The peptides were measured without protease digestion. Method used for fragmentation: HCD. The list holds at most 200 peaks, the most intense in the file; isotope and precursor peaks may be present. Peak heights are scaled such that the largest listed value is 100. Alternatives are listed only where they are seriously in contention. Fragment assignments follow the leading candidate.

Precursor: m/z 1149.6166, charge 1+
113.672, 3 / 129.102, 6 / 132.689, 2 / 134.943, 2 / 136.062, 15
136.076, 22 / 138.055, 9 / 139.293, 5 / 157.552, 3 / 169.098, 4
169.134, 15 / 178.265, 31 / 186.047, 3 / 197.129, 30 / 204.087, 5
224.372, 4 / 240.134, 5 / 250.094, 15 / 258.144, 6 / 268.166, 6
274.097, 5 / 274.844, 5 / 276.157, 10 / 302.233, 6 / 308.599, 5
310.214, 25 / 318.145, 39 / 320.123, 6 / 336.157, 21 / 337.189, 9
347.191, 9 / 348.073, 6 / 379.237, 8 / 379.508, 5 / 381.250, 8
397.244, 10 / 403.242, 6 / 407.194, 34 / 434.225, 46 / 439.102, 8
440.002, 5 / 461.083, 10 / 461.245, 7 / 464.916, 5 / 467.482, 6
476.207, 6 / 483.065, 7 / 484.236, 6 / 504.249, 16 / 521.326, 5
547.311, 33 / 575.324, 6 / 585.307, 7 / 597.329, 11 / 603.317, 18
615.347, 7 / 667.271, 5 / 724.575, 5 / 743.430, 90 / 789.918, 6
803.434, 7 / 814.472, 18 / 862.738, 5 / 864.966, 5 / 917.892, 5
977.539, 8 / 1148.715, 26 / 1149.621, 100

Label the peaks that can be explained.
y2 (276.157), y3 (347.191), y4 (434.225), y5 (547.311), y7 (743.430), y8 (814.472), y9 (977.539), b3 (336.157), b4 (407.194), b5 (504.249), b6 (603.317), b8 (803.434), y1-H2O (129.102), y2-H2O (258.144), b6-H2O (585.307), a6 (575.324), prec (1149.621), int(AP) (169.098), int(PV-CO) (169.134), int(PV) (197.129), int(APV) (268.166), int(PVI) (310.214), int(APVI) (381.250), int(PVIS) (397.244), int(PVISAE) (597.329), Imm-Y (136.076)

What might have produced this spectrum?
ATYAPVISAEK [0.99]

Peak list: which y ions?
y2, y3, y4, y5, y7, y8 and y9.

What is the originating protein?
Tubulin alpha-1A chain (TUBA1A, Q71U36), residues 270 to 280 (shared; other genes: 5).

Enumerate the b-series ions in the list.
b3, b4, b5, b6 and b8.